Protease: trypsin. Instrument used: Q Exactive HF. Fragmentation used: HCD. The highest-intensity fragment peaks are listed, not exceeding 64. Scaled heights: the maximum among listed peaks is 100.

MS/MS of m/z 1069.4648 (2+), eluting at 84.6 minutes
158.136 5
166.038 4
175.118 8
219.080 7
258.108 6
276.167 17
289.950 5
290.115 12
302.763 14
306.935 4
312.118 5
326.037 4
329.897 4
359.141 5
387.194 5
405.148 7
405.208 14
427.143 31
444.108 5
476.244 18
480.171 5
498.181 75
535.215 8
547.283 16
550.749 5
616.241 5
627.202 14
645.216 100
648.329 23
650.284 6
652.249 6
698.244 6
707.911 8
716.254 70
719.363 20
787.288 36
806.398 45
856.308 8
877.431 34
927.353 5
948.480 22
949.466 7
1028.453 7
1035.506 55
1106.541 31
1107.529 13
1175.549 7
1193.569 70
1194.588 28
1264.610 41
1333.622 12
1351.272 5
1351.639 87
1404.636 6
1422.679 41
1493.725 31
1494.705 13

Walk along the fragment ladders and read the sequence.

Charge 2+ and m/z 1069.4648 put the neutral mass of the precursor at 2136.915 Da.

Reading the y ions from the C-terminus, with water plus a proton (19.018) as the start:
y1 175.118: +156.100 = R
y2 276.167: +101.049 = T
y3 405.208: +129.041 = E
y4 476.244: +71.036 = A
y5 547.283: +71.039 = A
y6 648.329: +101.046 = T
y7 719.363: +71.034 = A
y8 806.398: +87.035 = S
y9 877.431: +71.033 = A
y10 948.480: +71.049 = A
y11 1035.506: +87.026 = S
y12 1106.541: +71.035 = A
y13 1193.569: +87.028 = S
y14 1264.610: +71.041 = A
y15 1351.639: +87.029 = S
y16 1422.679: +71.040 = A
y17 1493.725: +71.046 = A
What remains between the final y ion and the whole peptide (MH+)? 644.20 = a gap of unknown composition

b series, read from the N-terminus, beginning at a proton (1.007):
b? 312.118: +311.111 = a gap of unknown composition
b? 427.143: +115.025 = D
b? 498.181: +71.038 = A
b? 645.216: +147.035 = M(+15.99)
b? 716.254: +71.038 = A
b? 787.288: +71.034 = A

The steps fix (311.111 Da)DAM(+15.99)AASASASAASATAAETR, where a mass stands for residues that they leave open.

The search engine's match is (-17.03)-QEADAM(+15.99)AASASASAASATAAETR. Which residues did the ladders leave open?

311.111: (-17.03)-QEA, 311.112 by calculation
The peptide's calculated mass is 2136.923 Da.

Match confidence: 99%
Assignments:
b6 645.22
y15 1351.64
b5 498.18
y13 1193.57
b7 716.25
y11 1035.51
y8 806.40
y16 1422.68
y14 1264.61
b8 787.29
y9 877.43
y12 1106.54
b4 427.14
y17 1493.73
y6 648.33
y10 948.48
y7 719.36
y4 476.24
y2 276.17
y5 547.28
b6-H2O 627.20
y3 405.21
internal AM(+15.99)A 290.12
y15-H2O 1333.62
b9-H2O 856.31
y1 175.12
internal AM(+15.99) 219.08
b7-H2O 698.24
internal ADA 258.11
b5-H2O 480.17
b3 312.12
b10-H2O 927.35
y3-H2O 387.19